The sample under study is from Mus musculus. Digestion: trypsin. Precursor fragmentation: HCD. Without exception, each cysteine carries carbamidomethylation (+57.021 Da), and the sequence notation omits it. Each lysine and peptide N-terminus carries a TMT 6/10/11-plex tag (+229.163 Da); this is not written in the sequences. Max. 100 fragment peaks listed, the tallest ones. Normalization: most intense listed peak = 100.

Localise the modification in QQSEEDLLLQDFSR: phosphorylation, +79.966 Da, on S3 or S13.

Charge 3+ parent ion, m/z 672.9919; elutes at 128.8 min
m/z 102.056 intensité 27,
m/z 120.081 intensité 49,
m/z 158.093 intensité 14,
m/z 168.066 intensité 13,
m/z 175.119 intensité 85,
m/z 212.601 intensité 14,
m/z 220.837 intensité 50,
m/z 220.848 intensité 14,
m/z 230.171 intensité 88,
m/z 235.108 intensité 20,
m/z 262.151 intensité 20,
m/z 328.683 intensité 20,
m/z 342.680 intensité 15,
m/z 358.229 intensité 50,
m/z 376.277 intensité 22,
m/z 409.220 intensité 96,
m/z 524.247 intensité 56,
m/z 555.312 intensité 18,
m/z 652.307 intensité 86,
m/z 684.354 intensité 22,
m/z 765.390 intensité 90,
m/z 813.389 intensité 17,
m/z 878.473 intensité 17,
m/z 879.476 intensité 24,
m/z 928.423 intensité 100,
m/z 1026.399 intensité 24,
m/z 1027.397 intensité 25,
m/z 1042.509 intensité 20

S3 is the modified position, so the peptide reads QQS[+79.9663]EEDLLLQDFSR. S3 accounts for y3 at 409.220, y5 at 652.307 and y6 at 765.390, which S13 cannot do.

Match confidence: 99%
Peaks accounted for:
102.056,imm E
120.081,imm F
158.093,y1-NH3
175.119,y1
230.171,tag ion
235.108,int. FS
262.151,y2
358.229,b1
409.220,y3
524.247,y4
555.312,b3-H3PO4
652.307,y5
684.354,b4-H3PO4
765.390,y6
813.389,b5-H3PO4
878.473,y7
928.423,b6-H3PO4
1026.399,b6
1027.397,b6 M+1